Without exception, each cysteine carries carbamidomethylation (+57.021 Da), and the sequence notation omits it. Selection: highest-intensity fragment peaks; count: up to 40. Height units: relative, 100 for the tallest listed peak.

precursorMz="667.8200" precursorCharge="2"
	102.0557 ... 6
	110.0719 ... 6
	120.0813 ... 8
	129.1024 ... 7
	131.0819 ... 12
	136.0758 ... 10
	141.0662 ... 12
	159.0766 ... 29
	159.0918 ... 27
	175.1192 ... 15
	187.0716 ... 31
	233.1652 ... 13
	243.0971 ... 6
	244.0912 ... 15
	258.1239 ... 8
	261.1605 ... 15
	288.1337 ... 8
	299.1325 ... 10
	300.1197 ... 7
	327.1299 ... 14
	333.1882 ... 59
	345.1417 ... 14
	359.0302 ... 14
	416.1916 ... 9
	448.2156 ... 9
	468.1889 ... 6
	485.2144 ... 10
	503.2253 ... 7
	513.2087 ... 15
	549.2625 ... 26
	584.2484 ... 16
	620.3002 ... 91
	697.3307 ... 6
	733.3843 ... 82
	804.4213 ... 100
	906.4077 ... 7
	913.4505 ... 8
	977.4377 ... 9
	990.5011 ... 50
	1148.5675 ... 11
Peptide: GEGTWAIATDGTR (confidence 99%)
Backbone bonds with an ion: 10 of 12
Organism: Paracoccus denitrificans
Ion assignments: 175.1192: y1 +R | 333.1882: y3 +GT | 448.2156: y4 +D | 549.2625: y5 +T | 620.3002: y6 +A | 733.3843: y7 +I | 804.4213: y8 +A | 990.5011: y9 +W | 1148.5675: y11 +GT | 187.0716: b2 +GE | 244.0912: b3 +G | 345.1417: b4 +T | 327.1299: b4-18 | 513.2087: b5-18 | 584.2484: b6-18 | 697.3307: b7-18 | 159.0766: a2 | 258.1239: internal WA | 288.1337: internal TW | 416.1916: internal GTWA | 102.0557: imm E | 159.0918: imm W

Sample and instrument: The sample was sourced from Paracoccus denitrificans PD1222. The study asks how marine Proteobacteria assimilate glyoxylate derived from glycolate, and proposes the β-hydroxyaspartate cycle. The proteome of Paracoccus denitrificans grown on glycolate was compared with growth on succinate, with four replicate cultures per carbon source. Sample details: strain: PD1222; material: cells; time: mid-exponential phase; extract: SDS lysate, tryptic peptides (SP3). Proteins were cut into peptides with trypsin. Instrument = Q Exactive.